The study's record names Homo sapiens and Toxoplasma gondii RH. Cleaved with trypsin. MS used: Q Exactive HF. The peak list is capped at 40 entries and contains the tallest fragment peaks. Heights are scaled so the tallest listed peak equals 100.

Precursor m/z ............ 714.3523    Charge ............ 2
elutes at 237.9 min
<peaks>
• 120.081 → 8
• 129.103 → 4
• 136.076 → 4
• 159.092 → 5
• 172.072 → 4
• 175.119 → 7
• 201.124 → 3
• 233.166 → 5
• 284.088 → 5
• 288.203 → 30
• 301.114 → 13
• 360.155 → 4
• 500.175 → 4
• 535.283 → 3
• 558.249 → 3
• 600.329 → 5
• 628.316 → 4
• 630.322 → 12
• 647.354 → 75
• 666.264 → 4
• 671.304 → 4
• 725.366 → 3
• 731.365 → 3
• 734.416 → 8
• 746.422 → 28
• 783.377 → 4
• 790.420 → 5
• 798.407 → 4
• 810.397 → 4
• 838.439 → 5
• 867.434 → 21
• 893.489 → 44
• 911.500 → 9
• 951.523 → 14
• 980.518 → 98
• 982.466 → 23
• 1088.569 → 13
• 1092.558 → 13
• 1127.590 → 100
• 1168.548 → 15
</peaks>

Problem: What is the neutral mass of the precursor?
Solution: M = (m/z − 1.00728) × 2 = 1426.690 Da.

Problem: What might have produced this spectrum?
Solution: NGEFSFVPFDIR (almost certain, 99%)

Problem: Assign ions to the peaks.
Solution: {"120.081": "Imm-F", "172.072": "b2", "175.119": "y1", "284.088": "b3-NH3", "288.203": "y2", "301.114": "b3", "360.155": "int(PFD)", "630.322": "y5-NH3", "647.354": "y5", "746.422": "y6", "893.489": "y7", "980.518": "y8", "1127.590": "y9"}

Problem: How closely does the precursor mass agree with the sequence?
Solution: Calculated m/z 714.3513 implies an error of +1.4 ppm.

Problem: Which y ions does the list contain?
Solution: y1, y2, y5, y6, y7, y8 and y9.

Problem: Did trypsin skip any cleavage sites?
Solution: Missed sites: 0.

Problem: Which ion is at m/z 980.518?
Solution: That's y8 at m/z 980.518, in other words the last 8 residues (SFVPFDIR), charge 1+.